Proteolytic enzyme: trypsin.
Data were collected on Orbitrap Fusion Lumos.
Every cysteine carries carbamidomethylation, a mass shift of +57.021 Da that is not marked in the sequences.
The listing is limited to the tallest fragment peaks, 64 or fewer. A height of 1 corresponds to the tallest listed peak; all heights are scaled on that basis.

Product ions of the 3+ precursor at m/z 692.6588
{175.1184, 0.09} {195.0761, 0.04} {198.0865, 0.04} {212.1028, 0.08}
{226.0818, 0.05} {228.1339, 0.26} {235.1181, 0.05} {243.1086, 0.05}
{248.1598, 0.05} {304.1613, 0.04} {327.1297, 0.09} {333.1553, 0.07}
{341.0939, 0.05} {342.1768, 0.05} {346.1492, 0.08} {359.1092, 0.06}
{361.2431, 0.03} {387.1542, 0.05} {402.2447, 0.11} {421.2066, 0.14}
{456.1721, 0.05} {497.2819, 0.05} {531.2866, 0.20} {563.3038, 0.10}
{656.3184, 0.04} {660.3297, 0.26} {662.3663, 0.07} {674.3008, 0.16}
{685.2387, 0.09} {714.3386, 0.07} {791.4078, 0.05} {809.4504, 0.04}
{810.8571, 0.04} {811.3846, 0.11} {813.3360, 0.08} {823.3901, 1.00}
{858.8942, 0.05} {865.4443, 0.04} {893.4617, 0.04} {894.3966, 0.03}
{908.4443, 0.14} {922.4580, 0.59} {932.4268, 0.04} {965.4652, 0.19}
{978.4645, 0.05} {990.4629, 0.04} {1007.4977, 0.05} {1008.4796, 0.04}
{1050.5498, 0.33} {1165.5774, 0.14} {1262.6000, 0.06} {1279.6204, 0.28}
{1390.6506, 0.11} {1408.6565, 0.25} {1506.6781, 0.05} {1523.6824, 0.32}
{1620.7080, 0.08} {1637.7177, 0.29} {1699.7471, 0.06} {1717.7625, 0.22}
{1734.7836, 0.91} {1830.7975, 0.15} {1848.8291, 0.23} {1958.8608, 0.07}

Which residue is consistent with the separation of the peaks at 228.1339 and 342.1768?
A residue mass of 114.0429, that of asparagine (N), matches the observed gap of 114.0429.

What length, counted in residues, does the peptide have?
Length: 17 residues.

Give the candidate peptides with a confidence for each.
VQNPNDENDKVYEENLR (99%)

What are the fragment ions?
823.3901 = y(6)+, 1734.7836 = y(14)+, 922.4580 = y(7)+, 1050.5498 = y(8)+, 1523.6824 = y(12)+, 1637.7177 = y(13)+, 1279.6204 = y(10)+, 228.1339 = b(2)+, 660.3297 = y(5)+, 1408.6565 = y(11)+, 1848.8291 = y(15)+, 1717.7625 = y(14)-NH3+, 531.2866 = y(4)+, 1830.7975 = y(15)-H2O+, 1165.5774 = y(9)+, 402.2447 = y(3)+, 1390.6506 = y(11)-H2O+, 175.1184 = y(1)+, 327.1297 = int(PND), 685.2387 = int(PNDEND), 1620.7080 = y(13)-NH3+, 212.1028 = int(NP), 1958.8608 = y(16)-H2O+, 1262.6000 = y(10)-NH3+, 243.1086 = int(QN), 456.1721 = int(PNDE), 1506.6781 = y(12)-NH3+, 342.1768 = b(3)+, 858.8942 = y(14)-H2O++, 810.8571 = y(13)-NH3++

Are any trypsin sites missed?
Missed sites: 1, after K10.

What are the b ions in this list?
b2 and b3.